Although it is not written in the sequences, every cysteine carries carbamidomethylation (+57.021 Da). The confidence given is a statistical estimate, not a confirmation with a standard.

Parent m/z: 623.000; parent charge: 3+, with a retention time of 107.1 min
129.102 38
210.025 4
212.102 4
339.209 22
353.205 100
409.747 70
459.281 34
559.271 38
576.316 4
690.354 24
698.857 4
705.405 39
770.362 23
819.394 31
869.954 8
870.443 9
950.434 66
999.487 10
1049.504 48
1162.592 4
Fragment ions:
576.32: y6
690.35: y7 +N
819.39: y8 +E
950.43: y9 +M
1049.50: y10 +V
1162.59: y11 +L
698.86: y13²⁺ +PH
869.95: y17²⁺
705.41: b7
353.21: b7²⁺
409.75: b8²⁺ +L
459.28: b9²⁺ +V
Suggested sequence: KGITAPHLVMENGSGLSR (0.90)
PTMs: none
Formula: C79H135N25O25S
Matched intensity: 75%
Backbone bonds with an ion: 8 of 17
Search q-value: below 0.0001
Source protein: D-alanyl-D-alanine carboxypeptidase (dacB, Q88L37)
Protein's organism: Pseudomonas putida
Observed mass: 1865.978 Da

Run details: Sample source (organism): Pseudomonas putida KT2440. Conditions of this sample: strain: PaW85 (KT2440 isogenic); material: whole cells; genotype: truA deletion; medium: M9 glucose + casamino acids; time: mid-log phase. Enzyme used for proteolysis: trypsin. MS used: LTQ Orbitrap XL.